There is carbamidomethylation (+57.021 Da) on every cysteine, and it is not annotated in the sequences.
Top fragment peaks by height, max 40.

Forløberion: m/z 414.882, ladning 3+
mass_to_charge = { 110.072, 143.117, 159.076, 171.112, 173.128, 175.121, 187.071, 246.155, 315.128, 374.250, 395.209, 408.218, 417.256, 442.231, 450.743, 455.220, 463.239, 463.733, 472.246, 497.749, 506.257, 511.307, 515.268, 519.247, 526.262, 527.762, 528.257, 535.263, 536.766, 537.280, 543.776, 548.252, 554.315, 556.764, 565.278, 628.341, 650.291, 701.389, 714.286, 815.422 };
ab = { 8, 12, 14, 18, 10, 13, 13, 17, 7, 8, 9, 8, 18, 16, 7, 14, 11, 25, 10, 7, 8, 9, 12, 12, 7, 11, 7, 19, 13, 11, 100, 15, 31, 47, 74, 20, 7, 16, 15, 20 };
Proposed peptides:
  LGEQNFHK(carb)AR - 85%
Mods: carbamylation on K8
Calculated mass: 1241.6265 Da
Explained intensity: 55%
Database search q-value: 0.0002
From protein: Collagen alpha-2(VI) chain (COL6A2, P12110)
Protein positions: 844-853
Observed mass: 1241.624 Da
Stretches of unproven order: none
Explained peaks: 110.072 imm(H); 143.117 a(2); 159.076 int GE-CO; 171.112 b(2); 175.121 y(1); 187.071 int GE; 246.155 y(2); 315.128 int GEQ; 408.218 y(6)²⁺; 417.256 y(3); 463.733 y(7)-NH3²⁺; 472.246 y(7)²⁺; 527.762 y(8)-H2O²⁺; 528.257 y(8)-NH3²⁺; 536.766 y(8)²⁺; 554.315 y(4); 556.764 y(9)-NH3²⁺; 565.278 y(9)²⁺; 701.389 y(5); 815.422 y(6)

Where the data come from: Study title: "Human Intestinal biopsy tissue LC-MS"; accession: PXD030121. Source organism: Homo sapiens. Recorded for this sample: material: colon biopsy tissue; clinical group: severe ulcerative colitis; treatment: none (no infliximab history). Proteins were cut into peptides with trypsin. Fragmentation by HCD; spectra measured on Orbitrap Exploris 480.